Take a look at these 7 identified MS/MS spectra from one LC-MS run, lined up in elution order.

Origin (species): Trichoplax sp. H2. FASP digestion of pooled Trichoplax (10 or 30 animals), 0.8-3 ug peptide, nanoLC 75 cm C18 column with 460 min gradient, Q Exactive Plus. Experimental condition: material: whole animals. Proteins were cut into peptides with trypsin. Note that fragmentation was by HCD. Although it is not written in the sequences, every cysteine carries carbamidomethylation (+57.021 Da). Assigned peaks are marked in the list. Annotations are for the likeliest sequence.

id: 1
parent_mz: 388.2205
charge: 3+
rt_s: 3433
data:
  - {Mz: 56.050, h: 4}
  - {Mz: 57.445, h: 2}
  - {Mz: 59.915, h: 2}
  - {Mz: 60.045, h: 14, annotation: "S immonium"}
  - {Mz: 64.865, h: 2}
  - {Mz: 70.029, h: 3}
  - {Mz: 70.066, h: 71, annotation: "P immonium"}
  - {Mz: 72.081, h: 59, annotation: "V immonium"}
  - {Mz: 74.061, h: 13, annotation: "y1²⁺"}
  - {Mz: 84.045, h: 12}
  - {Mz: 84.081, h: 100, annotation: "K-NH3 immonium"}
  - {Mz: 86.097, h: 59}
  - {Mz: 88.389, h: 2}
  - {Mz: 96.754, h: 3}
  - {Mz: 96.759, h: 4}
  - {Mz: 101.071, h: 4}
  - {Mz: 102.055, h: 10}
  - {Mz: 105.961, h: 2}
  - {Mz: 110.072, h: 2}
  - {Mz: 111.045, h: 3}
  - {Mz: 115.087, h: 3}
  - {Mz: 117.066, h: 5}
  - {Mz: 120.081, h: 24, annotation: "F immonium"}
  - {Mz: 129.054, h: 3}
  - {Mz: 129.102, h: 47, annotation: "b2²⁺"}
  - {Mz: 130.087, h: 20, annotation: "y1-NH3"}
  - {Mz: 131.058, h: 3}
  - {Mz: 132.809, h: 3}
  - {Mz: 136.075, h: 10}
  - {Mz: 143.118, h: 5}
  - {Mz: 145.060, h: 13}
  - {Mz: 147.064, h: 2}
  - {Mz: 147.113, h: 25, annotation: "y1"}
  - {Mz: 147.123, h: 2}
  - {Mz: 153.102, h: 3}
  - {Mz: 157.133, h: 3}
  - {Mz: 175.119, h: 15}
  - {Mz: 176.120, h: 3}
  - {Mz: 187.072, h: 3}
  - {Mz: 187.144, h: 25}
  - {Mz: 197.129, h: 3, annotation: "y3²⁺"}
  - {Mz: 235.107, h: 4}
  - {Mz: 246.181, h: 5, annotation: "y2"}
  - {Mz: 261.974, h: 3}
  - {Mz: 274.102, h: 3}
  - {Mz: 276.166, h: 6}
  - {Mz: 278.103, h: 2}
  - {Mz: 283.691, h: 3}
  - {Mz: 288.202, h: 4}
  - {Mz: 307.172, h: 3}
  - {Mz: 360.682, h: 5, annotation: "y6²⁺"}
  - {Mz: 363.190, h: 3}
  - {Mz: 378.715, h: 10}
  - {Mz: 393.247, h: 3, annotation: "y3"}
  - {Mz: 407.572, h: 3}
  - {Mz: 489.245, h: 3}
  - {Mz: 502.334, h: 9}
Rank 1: KKVSPDDFVK - highly likely
Precursor mass error: +0.3 ppm
Matched intensity: 59%
Residues the ladder does not order: V3-S4, P5-D7

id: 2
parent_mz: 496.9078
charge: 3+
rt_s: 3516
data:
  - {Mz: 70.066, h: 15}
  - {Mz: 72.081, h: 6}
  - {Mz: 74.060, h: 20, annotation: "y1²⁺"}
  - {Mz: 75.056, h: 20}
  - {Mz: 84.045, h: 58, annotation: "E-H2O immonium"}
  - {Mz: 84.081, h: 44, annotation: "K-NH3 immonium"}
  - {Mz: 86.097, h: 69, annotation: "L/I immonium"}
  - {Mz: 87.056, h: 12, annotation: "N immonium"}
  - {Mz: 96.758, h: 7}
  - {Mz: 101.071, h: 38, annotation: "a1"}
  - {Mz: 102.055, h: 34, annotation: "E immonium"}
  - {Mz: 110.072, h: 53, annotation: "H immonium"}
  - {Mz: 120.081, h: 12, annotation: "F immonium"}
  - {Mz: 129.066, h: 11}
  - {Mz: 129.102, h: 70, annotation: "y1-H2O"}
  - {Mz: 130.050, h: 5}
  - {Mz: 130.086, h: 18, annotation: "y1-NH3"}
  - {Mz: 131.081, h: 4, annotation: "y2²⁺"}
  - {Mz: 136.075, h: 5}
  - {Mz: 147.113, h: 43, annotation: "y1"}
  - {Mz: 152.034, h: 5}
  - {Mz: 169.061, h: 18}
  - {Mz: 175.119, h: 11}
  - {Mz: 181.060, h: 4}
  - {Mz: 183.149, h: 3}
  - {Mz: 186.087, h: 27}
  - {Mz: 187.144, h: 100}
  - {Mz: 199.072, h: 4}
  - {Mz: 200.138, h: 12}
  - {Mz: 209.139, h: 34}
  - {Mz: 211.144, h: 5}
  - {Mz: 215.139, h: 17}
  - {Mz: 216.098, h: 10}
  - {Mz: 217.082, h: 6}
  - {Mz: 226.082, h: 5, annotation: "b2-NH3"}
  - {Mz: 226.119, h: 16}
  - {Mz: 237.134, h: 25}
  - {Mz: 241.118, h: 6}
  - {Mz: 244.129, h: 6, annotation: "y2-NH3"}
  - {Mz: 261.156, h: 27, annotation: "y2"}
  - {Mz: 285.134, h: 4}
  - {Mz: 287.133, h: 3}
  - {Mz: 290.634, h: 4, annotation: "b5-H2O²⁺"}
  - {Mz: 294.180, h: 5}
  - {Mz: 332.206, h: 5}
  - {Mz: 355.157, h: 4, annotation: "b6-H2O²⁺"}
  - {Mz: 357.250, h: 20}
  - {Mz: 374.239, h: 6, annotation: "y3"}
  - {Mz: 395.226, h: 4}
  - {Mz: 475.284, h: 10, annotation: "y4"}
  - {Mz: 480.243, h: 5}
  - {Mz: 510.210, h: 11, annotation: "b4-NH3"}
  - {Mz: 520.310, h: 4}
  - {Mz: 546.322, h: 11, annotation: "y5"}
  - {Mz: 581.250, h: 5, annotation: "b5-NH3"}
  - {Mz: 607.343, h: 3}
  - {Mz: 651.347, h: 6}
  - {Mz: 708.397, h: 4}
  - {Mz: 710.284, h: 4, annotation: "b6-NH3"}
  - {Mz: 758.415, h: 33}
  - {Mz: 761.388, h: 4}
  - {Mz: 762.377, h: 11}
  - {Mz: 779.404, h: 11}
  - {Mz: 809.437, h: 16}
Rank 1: QNFHAESEATLNK - highly likely
Precursor mass error: +0.7 ppm
Matched intensity: 53%
Residues the ladder does not order: Q1-E8
Probably mixed in: GQTTSYPIK (2+), giving b2 = 186.087, b3 = 287.133, y3 = 357.250, y4 = 520.310, y5 = 607.343, y7 = 809.437

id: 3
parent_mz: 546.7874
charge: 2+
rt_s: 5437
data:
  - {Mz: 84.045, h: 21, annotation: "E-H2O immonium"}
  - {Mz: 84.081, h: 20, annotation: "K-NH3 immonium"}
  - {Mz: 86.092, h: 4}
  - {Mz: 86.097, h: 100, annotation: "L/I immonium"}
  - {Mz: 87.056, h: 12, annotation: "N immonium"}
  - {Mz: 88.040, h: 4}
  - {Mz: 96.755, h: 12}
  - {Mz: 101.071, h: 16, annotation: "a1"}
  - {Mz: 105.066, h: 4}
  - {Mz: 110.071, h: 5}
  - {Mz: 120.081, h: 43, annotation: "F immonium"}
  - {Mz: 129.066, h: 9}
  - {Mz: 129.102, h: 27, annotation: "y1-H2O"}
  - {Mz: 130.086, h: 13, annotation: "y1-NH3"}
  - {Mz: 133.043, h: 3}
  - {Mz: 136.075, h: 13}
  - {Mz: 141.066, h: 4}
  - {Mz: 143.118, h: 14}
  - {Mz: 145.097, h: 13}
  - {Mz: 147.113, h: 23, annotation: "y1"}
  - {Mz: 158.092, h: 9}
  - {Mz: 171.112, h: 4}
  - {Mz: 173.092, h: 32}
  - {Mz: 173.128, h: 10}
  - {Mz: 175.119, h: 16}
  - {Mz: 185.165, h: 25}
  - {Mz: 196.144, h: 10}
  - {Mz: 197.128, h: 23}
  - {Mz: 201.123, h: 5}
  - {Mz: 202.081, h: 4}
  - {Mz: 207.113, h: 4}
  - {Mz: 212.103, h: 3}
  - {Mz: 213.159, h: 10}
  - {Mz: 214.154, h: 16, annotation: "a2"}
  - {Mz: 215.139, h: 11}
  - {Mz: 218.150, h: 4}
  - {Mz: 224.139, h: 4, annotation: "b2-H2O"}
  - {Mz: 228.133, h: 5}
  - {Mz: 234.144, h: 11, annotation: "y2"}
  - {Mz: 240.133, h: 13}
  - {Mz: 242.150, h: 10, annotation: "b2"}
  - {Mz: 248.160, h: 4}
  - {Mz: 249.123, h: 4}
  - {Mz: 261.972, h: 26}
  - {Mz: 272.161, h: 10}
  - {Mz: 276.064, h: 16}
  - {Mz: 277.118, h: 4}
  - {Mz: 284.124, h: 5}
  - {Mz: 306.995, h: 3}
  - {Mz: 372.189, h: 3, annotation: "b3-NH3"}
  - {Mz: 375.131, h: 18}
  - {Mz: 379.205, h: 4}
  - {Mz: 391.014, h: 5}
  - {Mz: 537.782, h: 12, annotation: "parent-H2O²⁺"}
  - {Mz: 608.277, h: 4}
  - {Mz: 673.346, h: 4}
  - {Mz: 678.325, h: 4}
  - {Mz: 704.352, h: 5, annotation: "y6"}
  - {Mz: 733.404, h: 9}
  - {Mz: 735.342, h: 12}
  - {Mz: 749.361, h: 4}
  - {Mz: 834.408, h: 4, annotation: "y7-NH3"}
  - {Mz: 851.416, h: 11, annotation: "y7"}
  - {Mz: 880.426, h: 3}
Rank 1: QLFEQNVSK - highly likely
Precursor mass error: -0.8 ppm
Matched intensity: 46%
Residues the ladder does not order: Q1-L2, E4-V7

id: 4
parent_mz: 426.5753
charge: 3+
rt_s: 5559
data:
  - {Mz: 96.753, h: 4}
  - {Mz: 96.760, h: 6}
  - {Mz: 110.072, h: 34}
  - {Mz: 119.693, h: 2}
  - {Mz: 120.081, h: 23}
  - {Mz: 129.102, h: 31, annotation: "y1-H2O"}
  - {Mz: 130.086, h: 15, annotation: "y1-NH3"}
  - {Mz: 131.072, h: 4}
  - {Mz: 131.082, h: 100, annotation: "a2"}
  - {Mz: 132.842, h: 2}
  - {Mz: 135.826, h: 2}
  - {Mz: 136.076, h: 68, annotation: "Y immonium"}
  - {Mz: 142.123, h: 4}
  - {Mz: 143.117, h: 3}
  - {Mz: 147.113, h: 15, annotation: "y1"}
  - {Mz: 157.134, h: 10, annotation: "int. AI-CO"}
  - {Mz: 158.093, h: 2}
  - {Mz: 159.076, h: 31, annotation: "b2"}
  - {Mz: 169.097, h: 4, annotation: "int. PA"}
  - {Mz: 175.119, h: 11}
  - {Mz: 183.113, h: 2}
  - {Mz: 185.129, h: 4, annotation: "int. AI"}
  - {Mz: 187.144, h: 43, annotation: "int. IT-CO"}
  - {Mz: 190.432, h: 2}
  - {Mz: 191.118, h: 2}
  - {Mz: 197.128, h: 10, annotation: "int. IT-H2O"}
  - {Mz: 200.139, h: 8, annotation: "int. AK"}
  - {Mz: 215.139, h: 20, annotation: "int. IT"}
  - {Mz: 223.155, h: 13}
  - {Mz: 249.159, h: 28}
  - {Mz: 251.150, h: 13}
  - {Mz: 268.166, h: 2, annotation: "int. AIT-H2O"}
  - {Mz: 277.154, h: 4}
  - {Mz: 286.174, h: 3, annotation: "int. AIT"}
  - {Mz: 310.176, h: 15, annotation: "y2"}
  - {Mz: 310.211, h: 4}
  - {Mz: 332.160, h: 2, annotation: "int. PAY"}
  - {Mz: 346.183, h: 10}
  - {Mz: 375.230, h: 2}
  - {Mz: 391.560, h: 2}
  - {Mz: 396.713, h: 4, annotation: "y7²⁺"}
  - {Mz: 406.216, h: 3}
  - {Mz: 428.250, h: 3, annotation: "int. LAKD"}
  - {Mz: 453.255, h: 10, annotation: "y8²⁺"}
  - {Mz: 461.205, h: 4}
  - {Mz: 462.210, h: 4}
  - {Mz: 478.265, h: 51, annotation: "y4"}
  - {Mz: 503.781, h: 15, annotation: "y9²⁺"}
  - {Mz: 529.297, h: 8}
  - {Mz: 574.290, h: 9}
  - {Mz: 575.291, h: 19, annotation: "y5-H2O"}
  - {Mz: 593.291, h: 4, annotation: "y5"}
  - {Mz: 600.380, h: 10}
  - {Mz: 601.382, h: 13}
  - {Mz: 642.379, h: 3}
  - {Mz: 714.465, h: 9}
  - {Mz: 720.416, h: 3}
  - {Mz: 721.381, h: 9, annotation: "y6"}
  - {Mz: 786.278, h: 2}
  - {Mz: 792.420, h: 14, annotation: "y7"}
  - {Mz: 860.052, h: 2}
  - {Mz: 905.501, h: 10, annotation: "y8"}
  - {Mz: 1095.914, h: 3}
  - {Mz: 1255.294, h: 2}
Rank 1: SAITLAKDPAYK - almost certain
Precursor mass error: +1.1 ppm
Matched intensity: 67%
Residues the ladder does not order: S1-A2, P9-A10

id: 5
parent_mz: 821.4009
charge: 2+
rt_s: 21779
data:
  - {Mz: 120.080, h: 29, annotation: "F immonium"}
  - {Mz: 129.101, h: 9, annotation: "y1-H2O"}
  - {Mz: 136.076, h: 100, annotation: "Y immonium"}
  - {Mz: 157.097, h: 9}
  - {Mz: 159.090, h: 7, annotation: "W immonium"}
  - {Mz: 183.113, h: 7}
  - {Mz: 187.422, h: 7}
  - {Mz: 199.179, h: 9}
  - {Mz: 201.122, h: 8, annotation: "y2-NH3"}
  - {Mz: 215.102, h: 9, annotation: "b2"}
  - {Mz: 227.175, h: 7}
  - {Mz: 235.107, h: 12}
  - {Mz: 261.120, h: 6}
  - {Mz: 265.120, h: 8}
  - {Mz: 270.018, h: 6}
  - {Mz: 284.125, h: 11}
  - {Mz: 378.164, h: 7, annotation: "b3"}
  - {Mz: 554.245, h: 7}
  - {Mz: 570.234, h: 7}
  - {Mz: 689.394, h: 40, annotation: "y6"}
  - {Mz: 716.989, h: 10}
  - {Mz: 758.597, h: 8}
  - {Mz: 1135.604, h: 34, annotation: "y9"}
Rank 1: VDYEPYWPNLFAK - highly likely
Precursor mass error: -0.2 ppm
Matched intensity: 68%
Residues the ladder does not order: V1-D2, P5-W7, P8-K13

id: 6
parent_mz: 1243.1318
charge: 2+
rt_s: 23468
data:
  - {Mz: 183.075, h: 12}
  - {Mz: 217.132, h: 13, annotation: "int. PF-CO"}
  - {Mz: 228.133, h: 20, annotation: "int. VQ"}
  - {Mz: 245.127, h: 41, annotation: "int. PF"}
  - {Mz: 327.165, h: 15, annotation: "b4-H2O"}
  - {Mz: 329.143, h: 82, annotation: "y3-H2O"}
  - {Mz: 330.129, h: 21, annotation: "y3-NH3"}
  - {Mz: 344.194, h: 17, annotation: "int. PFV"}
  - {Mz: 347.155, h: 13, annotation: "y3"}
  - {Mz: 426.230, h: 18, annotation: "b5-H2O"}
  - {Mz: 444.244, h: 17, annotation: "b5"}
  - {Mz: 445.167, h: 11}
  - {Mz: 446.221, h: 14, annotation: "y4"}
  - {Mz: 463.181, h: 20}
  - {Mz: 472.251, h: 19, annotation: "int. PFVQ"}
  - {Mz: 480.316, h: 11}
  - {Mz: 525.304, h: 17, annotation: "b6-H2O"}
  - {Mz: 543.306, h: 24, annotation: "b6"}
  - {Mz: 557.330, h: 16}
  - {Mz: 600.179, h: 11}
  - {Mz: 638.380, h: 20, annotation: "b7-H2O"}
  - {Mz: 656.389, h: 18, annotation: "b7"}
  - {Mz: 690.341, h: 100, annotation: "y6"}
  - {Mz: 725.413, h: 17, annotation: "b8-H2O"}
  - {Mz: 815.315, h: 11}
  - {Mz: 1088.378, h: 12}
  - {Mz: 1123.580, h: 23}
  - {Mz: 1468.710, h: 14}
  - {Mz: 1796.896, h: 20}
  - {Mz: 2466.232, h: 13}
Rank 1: GTSVVVISPNDGIEEIANPFVQAE - highly likely
Precursor mass error: +4.3 ppm
Matched intensity: 74%
Residues the ladder does not order: G1-V5, S8-N18, P19-F20, Q22-E24

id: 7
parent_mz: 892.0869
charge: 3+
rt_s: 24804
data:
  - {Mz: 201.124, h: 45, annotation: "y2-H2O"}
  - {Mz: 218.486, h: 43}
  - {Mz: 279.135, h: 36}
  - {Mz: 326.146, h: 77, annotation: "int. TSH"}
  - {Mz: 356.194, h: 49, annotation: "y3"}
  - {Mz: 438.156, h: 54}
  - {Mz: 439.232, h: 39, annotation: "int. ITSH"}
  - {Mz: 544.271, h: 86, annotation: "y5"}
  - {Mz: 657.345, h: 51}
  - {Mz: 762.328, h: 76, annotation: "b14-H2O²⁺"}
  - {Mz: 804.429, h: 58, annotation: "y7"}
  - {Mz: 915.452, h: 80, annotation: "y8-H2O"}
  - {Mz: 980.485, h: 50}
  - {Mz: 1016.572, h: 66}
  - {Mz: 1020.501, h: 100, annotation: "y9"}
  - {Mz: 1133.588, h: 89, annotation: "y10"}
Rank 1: GDHVTMWQDEGATLISEFITSHLS - highly likely
Precursor mass error: +0.3 ppm
Matched intensity: 70%
Residues the ladder does not order: G1-L14, S16-E17, F18-I19, T20-S21, H22-S24